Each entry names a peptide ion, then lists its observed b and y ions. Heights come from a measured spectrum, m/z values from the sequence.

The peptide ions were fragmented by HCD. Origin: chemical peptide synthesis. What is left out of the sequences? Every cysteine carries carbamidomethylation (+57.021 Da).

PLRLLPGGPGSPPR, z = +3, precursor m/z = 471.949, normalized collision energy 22
175.119; 10 y1
185.116; 30 y3^2
228.632; 20 y4^2
272.172; 10 y2
297.210; 110 b5^2
305.669; 999 y6^2
334.180; 150 y7^2
345.737; 120 b6^2
367.245; 10 b3
369.224; 290 y3
374.247; 50 b7^2
402.758; 260 b8^2
411.217; 569 y9^2
451.285; 50 b9^2
456.257; 150 y4
467.759; 20 y10^2
479.795; 140 b10^2
513.278; 270 y5
523.311; 130 b11^2
593.413; 360 b5
602.352; 40 y12^2
610.331; 220 y6
658.893; 30 y13^2
667.352; 40 y7
724.374; 100 y8
747.488; 130 b7
804.509; 480 b8
821.426; 60 y9

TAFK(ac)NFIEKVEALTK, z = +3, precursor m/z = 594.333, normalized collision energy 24
147.113; 10 y1
173.092; 160 b2
248.160; 20 y2
320.160; 20 b3
394.747; 20 y7^2
459.269; 10 y8^2
490.266; 10 b4
515.811; 10 y9^2
561.324; 30 y5
589.345; 20 y10^2
646.366; 110 y11^2
660.393; 10 y6
731.419; 230 y12^2
751.377; 10 b6
804.953; 999 y13^2
840.472; 110 y14^2
917.530; 20 y8
1030.614; 10 y9
1291.726; 10 y11

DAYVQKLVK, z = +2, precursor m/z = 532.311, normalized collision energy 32
147.113; 549 y1
187.071; 400 b2
246.181; 220 y2
308.213; 10 y5^2
350.135; 629 b3
357.747; 110 y6^2
359.265; 160 y3
439.279; 999 y7^2
449.203; 140 b4
474.797; 320 y8^2
487.360; 220 y4
577.262; 60 b5
615.419; 689 y5
705.357; 50 b6
714.487; 989 y6
818.441; 250 b7
877.551; 509 y7
917.509; 120 b8
948.588; 10 y8

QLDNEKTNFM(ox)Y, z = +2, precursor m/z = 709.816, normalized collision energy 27
182.081; 666 y1
242.150; 333 b2
329.117; 999 y2
819.371; 333 y6
1177.483; 999 y9

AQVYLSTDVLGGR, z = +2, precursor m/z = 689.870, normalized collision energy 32
175.119; 30 y1
200.103; 999 b2
232.140; 20 y2
289.162; 90 y3
299.171; 380 b3
402.246; 70 y4
459.256; 10 y9^2
462.235; 60 b4
501.314; 190 y5
575.319; 20 b5
616.341; 80 y6
717.389; 180 y7
804.421; 719 y8
917.505; 529 y9
1080.568; 759 y10
1179.637; 460 y11

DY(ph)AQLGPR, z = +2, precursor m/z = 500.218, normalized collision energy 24
175.119; 30 y1
272.172; 150 y2
329.193; 999 y3
359.064; 619 b2
430.101; 260 b3
442.277; 470 y4
442.705; 10 y7^2
558.160; 370 b4
570.336; 320 y5
641.373; 709 y6
671.244; 230 b5
728.265; 30 b6
884.403; 20 y7

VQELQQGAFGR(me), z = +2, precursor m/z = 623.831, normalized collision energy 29
189.135; 50 y1
228.134; 739 b2
246.156; 120 y2
357.177; 569 b3
389.204; 30 y7^2
393.224; 150 y3
445.746; 20 y8^2
464.262; 80 y4
470.261; 120 b4
510.267; 10 y9^2
521.283; 589 y5
574.296; 70 y10^2
598.320; 60 b5
649.342; 539 y6
726.378; 30 b6
777.400; 689 y7
890.484; 519 y8
1001.505; 60 b9
1019.527; 999 y9
1147.585; 20 y10

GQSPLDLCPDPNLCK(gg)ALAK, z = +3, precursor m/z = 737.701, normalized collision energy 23
147.113; 30 y1
186.087; 320 b2
218.150; 30 y2
273.119; 250 b3
331.234; 10 y3
402.271; 10 y4
459.265; 10 y7^2
564.813; 410 y9^2
598.283; 10 b6
644.409; 10 y5
670.853; 240 y11^2
711.367; 50 b7
750.869; 210 y12^2
804.440; 70 y6
807.411; 80 y13^2
864.924; 100 y14^2
871.398; 40 b8
917.524; 30 y7
921.466; 60 y15^2
969.992; 999 y16^2
1013.508; 729 y17^2
1031.567; 10 y8
1083.478; 40 b10
1128.619; 90 y9
1340.699; 110 y11
1500.730; 10 y12

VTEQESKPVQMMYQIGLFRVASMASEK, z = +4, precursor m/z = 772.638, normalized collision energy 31
147.113; 230 y1
201.123; 582 b2
276.155; 22 y2
330.166; 22 b3
363.187; 132 y3
434.225; 77 y4
458.225; 66 b4
489.755; 22 y9^2
563.290; 77 y10^2
563.791; 110 b10^2
565.265; 33 y5
587.267; 110 b5
619.832; 33 y11^2
629.311; 88 b11^2
648.342; 571 y12^2
652.297; 110 y6
674.299; 22 b6
704.884; 505 y13^2
723.334; 44 y7
762.720; 110 y20^3
768.914; 560 y14^2
802.394; 77 b7
805.418; 110 y21^3
822.403; 33 y8
834.429; 220 y22^3
850.445; 999 y15^2
877.443; 230 y23^3
899.447; 33 b8
915.966; 790 y16^2
920.129; 285 y24^3
963.143; 527 y25^3
978.504; 252 y9
981.486; 549 y17^2
981.987; 560 b17^2
996.826; 362 y26^3
1045.515; 209 y18^2
1095.049; 88 y19^2
1126.574; 99 b10
1143.576; 659 y20^2
1207.623; 33 y21^2
1295.678; 88 y12
1408.762; 33 y13

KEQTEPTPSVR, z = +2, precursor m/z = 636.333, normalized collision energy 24
175.119; 100 y1
258.145; 60 b2
328.690; 20 y6^2
386.203; 80 b3
458.272; 100 y4
487.251; 40 b4
507.764; 30 y9^2
559.320; 20 y5
572.286; 60 y10^2
616.294; 410 b5
656.373; 999 y6
785.415; 140 y7
814.394; 50 b7
886.463; 230 y8
998.479; 10 b9
1014.521; 250 y9
1097.547; 50 b10
1143.564; 300 y10

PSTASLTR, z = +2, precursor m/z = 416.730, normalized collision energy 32
175.119; 140 y1
185.092; 160 b2
276.167; 30 y2
286.140; 30 b3
389.251; 40 y3
476.283; 230 y4
547.320; 280 y5
648.367; 599 y6
658.341; 20 b7
735.400; 999 y7

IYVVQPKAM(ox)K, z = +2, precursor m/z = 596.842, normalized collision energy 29
147.113; 460 y1
277.155; 999 b2
376.223; 509 b3
409.234; 120 y7^2
458.768; 400 y8^2
540.299; 360 y9^2
590.333; 749 y5
718.392; 270 y6
817.460; 589 y7
916.528; 719 y8
1079.592; 140 y9